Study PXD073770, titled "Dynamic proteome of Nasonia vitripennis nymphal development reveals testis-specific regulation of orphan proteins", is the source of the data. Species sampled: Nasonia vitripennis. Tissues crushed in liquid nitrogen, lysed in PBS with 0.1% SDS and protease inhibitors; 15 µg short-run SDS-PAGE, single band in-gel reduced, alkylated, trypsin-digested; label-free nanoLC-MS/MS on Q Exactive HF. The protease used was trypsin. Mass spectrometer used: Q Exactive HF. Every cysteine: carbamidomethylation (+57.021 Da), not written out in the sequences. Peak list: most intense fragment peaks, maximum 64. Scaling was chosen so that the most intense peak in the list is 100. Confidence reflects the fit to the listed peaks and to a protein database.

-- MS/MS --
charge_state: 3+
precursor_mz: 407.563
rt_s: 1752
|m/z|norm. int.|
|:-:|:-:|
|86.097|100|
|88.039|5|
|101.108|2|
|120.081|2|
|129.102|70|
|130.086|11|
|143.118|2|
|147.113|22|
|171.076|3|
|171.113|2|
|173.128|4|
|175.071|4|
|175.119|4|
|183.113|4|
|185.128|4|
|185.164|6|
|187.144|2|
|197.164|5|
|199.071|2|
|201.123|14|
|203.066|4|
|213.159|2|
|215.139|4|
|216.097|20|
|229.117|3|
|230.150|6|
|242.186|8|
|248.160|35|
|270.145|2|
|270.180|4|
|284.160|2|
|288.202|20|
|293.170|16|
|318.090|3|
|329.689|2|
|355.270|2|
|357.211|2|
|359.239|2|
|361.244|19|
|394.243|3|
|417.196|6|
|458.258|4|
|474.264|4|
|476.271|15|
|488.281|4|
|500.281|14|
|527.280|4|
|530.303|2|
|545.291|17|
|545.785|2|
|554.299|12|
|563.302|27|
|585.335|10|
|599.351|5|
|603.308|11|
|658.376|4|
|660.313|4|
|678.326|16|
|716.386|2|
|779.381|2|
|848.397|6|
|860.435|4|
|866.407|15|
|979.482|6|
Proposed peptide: IKISTDSDITK 0.99
Modified residues: none; Elemental formula: C52H93N13O20; Calculated mass: 1219.6660 Da; Backbone bonds with an ion: 10 of 10; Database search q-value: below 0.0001; Precursor neutral mass: 1219.667 Da; Residues the ladder does not order: none
Ions assigned:
86.097 immonium L/I
129.102 y(1)-18
248.160 y(2)
563.302 y(5)
147.113 y(1)
361.244 y(3)
545.291 y(5)-18
678.326 y(6)
476.271 y(4)
866.407 y(8)
201.123 int(IS)
554.299 y(10)^2
130.086 y(1)-17
242.186 b(2)
230.150 y(2)-18
848.397 y(8)-18
417.196 int(ISTD)
88.039 immonium D
183.113 int(IS-18)
175.071 int(DS-28)
458.258 y(4)-18
658.376 b(6)
215.139 int(IT)
860.435 b(8)
173.128 int(IS-28)
203.066 int(DS)
660.313 y(6)-18
229.117 int(DI)
318.090 int(DSD)
329.689 b(6)^2
779.381 y(7)
545.785 y(10)-17^2
101.108 immonium K
355.270 b(3)
187.144 int(IT-28)